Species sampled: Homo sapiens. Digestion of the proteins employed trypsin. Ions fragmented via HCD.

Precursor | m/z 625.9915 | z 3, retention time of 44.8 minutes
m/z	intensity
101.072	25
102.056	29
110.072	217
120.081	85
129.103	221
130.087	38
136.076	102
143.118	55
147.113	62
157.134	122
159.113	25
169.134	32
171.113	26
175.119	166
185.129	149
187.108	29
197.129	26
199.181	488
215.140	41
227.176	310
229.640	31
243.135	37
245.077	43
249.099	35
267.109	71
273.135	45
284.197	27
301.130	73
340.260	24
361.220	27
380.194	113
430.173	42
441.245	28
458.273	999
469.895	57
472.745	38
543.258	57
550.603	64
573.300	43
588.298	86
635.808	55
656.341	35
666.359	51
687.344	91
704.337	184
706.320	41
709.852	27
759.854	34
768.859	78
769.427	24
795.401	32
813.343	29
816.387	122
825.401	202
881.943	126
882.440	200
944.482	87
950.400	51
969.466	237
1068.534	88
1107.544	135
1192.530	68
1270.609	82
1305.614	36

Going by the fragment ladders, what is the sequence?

At charge 3+, a precursor m/z of 625.9915 gives a neutral mass of 1874.953 Da.

The y series is read from the C-terminus and starts from water plus a proton (19.018):
y1 175.119: +156.101 = R
y3 361.220: +186.101 = a gap consistent with S + V
y4 458.273: +97.053 = P
y5 573.300: +115.027 = D
y6 687.344: +114.044 = N
y7 816.387: +129.043 = E
y8 944.482: +128.095 = K
y9 1107.544: +163.062 = Y
y10 1270.609: +163.065 = Y
Beyond the last y ion, up to the whole peptide (MH+): 605.35 = a gap (residues unknown)

Start at 1.007 (a proton) and follow the b series from the N-terminus:
b2 227.176: +226.169 = possibly L/I + L/I
b3 340.260: +113.084 = L/I
b(n) 769.427: +429.167 = a gap (residues unknown)

Given the precursor mass, the b ion at 340.260 and the y ion at 1270.609 break bonds that are 266.10 apart: a gap consistent with E + H

Sequence with mass gaps: <226.169>L<266.10>YYKENDP<186.101>R. Any L could be I.

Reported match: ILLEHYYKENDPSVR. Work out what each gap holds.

226.169 Da is IL, whose residues add up to 226.168.
266.10 Da is EH, whose residues add up to 266.102.
186.101 Da is SV, whose residues add up to 186.100.
Calculated mass 1874.953 Da; observed 1874.953 Da.

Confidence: high, 99%
Explained peaks:
458.27 y4
199.18 a2
227.18 b2
110.07 imm. H
825.40 y13^2
882.44 y14^2 M+1
704.34 y11^2
175.12 y1
1107.54 y9
881.94 y14^2
816.39 y7
380.19 int LEH
136.08 imm. Y
687.34 y6
944.48 y8
588.30 y14^3
1270.61 y10
768.86 y12^2
301.13 int HY
267.11 int EH
550.60 y13^3
543.26 int LEHY
635.81 y10^2
273.14 int HY-CO
573.30 y5
430.17 int EHY
215.14 int LE-CO
472.75 y8^2
243.14 int LE
249.10 int EH-H2O
759.85 y12-H2O^2
229.64 y4^2
187.11 int SV
102.06 imm. E
441.25 y4-NH3
709.85 b11^2
361.22 y3
159.11 int SV-CO
769.43 b6
340.26 b3